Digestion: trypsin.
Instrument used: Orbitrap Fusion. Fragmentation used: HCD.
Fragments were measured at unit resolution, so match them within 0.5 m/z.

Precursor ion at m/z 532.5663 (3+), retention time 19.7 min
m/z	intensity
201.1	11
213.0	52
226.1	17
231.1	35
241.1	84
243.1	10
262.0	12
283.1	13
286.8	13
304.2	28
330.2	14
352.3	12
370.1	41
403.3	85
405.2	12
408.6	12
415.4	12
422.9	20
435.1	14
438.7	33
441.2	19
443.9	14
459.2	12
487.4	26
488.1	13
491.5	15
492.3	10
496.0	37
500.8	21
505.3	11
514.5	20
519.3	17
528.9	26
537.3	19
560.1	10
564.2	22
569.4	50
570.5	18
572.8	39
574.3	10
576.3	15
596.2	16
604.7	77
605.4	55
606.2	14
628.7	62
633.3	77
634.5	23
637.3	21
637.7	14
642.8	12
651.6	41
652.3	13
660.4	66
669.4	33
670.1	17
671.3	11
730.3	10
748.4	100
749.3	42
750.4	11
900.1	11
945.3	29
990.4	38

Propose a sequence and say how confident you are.
  EEEAM[+15.9949]NKDTEVER (99%)

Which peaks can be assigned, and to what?
| m/z | ion |
|---|---|
| 304.2 | y2+ |
| 403.3 | y3+ |
| 633.3 | y5+ |
| 748.4 | y6+ |
| 438.7 | y7++ |
| 990.4 | y8+ |
| 496.0 | y8++ |
| 569.4 | y9++ |
| 604.7 | y10++ |
| 669.4 | y11++ |
| 459.2 | b4+ |
| 606.2 | b5+ |
| 241.1 | b2-H2O+ |
| 370.1 | b3-H2O+ |
| 441.2 | b4-H2O+ |
| 637.7 | b11-H2O++ |
| 231.1 | a2+ |
| 634.5 | y5+ iso1 |
| 749.3 | y6+ iso1 |

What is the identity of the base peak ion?
m/z 748.4 is assigned as y6+, that is, the last 6 residues (DTEVER), charge 1+.

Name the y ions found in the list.
y2, y3, y5, y6, y7, y8, y9, y10 and y11.

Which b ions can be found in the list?
b4 and b5.